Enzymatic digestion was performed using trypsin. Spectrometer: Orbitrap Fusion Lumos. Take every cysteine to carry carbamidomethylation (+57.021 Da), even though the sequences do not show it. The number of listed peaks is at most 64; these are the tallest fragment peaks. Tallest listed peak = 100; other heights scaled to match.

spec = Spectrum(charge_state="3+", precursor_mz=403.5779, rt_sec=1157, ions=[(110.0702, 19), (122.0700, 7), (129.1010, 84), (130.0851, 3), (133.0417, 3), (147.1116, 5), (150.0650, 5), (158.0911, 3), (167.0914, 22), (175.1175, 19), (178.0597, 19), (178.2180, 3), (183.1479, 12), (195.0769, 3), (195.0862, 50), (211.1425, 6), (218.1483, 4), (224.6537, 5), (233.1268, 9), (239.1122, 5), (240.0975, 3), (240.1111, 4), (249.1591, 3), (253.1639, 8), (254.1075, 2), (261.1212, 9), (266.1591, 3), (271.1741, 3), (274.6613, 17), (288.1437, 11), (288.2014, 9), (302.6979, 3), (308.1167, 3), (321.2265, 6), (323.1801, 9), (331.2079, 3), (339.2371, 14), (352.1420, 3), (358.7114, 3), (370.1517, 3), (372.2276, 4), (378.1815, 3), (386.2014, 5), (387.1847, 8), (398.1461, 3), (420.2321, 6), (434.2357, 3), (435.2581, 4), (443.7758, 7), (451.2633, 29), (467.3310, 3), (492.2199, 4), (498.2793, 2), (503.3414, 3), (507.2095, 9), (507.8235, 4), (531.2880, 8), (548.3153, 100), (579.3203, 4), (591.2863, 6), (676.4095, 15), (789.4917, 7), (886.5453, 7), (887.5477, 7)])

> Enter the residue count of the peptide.
Number of residues: 10.

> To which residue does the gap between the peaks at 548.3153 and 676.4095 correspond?
The distance between the peaks is 128.0942, which fits the residue mass of lysine (K), 128.0950.

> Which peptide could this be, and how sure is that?
GHKPIKPYLR
Probability: 0.99

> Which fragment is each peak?
y4: 548.3153
b2: 195.0862
y3: 451.2633
a2: 167.0914
immonium H: 110.0702
y1: 175.1175
y4^2+: 274.6613
y5: 676.4095
int. KPI: 339.2371
int. PI-CO: 183.1479
y2: 288.2014
b3: 323.1801
int. PY-CO: 233.1268
int. PY: 261.1212
y4-NH3: 531.2880
y7 isotope: 887.5477
y7^2+: 443.7758
y6: 789.4917
y7: 886.5453
b4: 420.2321
int. PI: 211.1425
y8^2+: 507.8235
y7-NH3^2+: 435.2581
y3-NH3: 434.2357
b6^2+: 331.2079
int. KPIK: 467.3310
y2-NH3: 271.1741
y1-NH3: 158.0911
int. HK: 266.1591
Further peaks fit a co-eluting peptide: HTMHIVNCAK [z=3] - y1 147.1116, y2 218.1483, b2 239.1122, b3 370.1517, y4 492.2199, b4 507.2095, y5 591.2863